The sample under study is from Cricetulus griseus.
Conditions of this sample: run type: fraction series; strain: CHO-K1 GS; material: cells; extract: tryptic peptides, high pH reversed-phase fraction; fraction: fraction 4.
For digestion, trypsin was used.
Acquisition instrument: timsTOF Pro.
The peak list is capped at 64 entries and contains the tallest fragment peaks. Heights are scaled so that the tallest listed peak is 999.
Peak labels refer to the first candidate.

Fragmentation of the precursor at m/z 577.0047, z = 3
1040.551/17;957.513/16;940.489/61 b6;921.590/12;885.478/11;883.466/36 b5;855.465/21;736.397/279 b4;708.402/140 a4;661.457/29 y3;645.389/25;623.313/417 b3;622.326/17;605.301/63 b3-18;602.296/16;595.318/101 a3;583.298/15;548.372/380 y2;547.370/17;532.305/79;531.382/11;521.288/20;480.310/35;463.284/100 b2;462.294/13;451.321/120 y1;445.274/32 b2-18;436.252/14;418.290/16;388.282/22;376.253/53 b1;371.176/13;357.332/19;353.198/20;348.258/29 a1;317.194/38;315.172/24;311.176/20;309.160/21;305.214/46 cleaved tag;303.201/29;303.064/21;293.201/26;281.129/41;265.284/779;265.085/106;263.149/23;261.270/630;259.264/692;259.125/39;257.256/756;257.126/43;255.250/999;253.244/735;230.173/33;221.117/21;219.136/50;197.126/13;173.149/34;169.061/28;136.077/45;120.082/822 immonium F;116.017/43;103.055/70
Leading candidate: [+304.2071]-ASC[+57.0215]LFGQLPK[+304.2071] (prob. 0.99)
Modified residues: a TMTpro tag on the N-terminus, carbamidomethylation on C3 and a TMTpro tag on K10
Elemental formula: C66[13C]14H131N15[15N]4O20S
Mass error: +1.9 ppm
Precursor neutral mass: 1727.992 Da
Stretches of unproven order: none